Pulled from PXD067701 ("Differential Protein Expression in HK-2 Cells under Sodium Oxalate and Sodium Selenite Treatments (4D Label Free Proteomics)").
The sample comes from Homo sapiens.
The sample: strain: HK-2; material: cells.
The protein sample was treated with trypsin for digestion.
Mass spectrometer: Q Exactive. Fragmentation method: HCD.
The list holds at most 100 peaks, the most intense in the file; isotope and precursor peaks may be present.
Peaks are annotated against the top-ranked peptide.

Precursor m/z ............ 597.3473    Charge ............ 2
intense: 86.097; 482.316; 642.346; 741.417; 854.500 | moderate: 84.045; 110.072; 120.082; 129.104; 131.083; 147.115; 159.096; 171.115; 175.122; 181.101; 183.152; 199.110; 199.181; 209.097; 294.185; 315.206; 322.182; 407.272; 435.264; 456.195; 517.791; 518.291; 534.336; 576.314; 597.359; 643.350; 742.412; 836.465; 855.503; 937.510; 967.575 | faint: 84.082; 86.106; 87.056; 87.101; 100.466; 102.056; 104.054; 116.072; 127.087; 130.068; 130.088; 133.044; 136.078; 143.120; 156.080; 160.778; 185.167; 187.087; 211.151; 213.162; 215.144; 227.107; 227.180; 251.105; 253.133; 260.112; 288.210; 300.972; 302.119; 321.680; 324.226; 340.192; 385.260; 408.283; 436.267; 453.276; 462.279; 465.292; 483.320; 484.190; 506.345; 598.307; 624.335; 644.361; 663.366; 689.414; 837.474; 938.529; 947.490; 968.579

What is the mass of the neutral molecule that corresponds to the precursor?
1192.680 Da, found by subtracting 1.00728 from the m/z and multiplying the difference by 2.

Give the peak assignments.
y1 +R at 175.122, y2 +L at 288.210, y3 +P at 385.260, y4 +P at 482.316, y5 +C(cam) at 642.346, y5++ at 321.680, y6 +V at 741.417, y7 +L at 854.500, y8 +I at 967.575, b2 +EP at 227.107, b3 +I at 340.192, b4 +L at 453.276, y4-NH3 at 465.292, b2-H2O at 209.097, b3-H2O at 322.182, b4-H2O at 435.264, b5-H2O at 534.336, a1 at 102.056, a2 at 199.110, int LV-CO at 185.167, int IL-CO at 199.181, int LV at 213.162, int IL at 227.180, int VC(cam) at 260.112, immonium E-H2O at 84.045, immonium L/I at 86.097, immonium C(cam) at 133.044, immonium L/I 13C at 87.101, b4-H2O 13C at 436.267, y4 13C at 483.320, y5 13C at 643.350, y7 13C at 855.503, y8 13C at 968.579

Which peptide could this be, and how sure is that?
EPILVC(cam)PPLR
Conf.: 99%